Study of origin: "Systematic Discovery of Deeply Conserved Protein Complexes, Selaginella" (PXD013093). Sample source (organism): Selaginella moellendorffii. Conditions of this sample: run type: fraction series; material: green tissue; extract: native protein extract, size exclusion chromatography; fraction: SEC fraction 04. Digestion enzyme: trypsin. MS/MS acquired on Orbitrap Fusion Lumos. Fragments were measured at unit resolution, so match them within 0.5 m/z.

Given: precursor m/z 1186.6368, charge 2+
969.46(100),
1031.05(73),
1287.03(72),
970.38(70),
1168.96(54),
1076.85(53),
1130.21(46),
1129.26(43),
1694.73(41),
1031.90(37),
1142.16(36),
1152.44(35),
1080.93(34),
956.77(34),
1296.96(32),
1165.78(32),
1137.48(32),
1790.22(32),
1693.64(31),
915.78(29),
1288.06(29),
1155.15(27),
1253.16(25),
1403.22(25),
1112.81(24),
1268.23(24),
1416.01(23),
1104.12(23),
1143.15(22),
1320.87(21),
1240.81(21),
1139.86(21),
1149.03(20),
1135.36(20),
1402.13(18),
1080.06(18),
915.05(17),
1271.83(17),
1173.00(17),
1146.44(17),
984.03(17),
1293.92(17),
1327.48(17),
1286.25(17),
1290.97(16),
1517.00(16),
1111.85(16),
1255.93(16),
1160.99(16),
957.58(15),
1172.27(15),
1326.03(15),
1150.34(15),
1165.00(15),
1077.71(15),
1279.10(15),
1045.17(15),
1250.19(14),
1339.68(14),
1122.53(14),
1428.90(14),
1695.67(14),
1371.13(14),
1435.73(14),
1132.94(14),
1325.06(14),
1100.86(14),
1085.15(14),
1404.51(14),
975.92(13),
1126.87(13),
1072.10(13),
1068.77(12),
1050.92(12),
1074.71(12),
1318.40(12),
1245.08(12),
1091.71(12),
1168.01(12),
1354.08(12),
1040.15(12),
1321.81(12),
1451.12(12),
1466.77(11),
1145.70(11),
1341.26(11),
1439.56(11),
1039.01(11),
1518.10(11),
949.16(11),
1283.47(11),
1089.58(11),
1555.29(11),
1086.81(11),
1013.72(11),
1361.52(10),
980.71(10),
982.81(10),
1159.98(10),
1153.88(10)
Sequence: VISLGIGDTTEPIPEVITTAM[+15.9949]AK
Assignment confidence: highly likely
Could also be: none in contention
Modified residues: oxidation on M21; Molecular formula: C104H178N24O36S; Matched intensity: 19%; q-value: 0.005; Measured neutral mass: 2371.259 Da
Annotation: 1068.77 b11-H2O, 1076.85 y10, 1077.71 y10 M+1, 1080.93 y21++, 1086.81 b11, 1137.48 y22++, 1165.78 b12-H2O, 1287.03 y12, 1288.06 y12 M+1, 1296.96 b13, 1416.01 y13, 1517.00 y14, 1518.10 y14 M+1, 1790.22 y17